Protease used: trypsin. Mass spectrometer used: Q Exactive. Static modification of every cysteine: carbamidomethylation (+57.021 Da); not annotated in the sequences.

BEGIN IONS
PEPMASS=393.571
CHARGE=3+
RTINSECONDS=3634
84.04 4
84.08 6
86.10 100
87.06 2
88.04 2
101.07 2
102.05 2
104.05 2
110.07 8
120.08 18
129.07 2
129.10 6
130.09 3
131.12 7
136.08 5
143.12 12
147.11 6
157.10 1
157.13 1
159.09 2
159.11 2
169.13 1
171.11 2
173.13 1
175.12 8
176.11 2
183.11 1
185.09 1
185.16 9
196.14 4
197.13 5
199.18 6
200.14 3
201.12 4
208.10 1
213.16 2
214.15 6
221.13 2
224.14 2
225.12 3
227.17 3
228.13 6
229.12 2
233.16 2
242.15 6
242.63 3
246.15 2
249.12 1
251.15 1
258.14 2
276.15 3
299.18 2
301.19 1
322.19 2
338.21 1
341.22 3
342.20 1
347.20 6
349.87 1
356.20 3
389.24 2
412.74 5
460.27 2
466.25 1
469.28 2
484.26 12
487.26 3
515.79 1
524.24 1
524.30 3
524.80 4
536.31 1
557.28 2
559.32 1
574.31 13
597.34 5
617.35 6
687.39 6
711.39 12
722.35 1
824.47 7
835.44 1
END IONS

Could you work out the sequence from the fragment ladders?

With a charge of 3+, the precursor at m/z 393.571 amounts to 1177.691 Da as a neutral molecule.

We read the y series from the C-terminus, starting from water plus a proton (19.018):
y1 175.12: +156.10 = R
y2 246.15: +71.03 = A
y3 347.20: +101.05 = T
y4 484.26: +137.06 = H
y5 597.34: +113.08 = L/I
y6 711.39: +114.05 = N
y7 824.47: +113.08 = L/I
Last y ion to MH+: 354.23 = an open gap

What the steps support is (354.23 Da)LNLHTAR; they leave the rest open. L = Leu or Ile.

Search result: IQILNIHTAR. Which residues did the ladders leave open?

The gap of 354.23 is IQI, calculated 354.227.
The peptide's calculated mass is 1177.693 Da.

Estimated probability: 99%
What each peak is:
  84.04 Q-17 immonium
  86.10 L/I immonium
  87.06 N immonium
  101.07 Q immonium
  110.07 H immonium
  175.12 y1
  199.18 int. IL-28
  200.14 int. LN-28
  214.15 a2
  224.14 b2-18
  225.12 b2-17
  227.17 int. IL
  228.13 int. LN
  242.15 b2
  242.63 y4(2+)
  246.15 y2
  251.15 int. IH
  299.18 y5(2+)
  338.21 b3-17
  341.22 int. ILN
  347.20 y3
  356.20 y6(2+)
  412.74 y7(2+)
  466.25 y4-18
  469.28 y8(2+)
  484.26 y4
  524.30 y9-18(2+)
  524.80 y9-17(2+)
  597.34 y5
  711.39 y6
  824.47 y7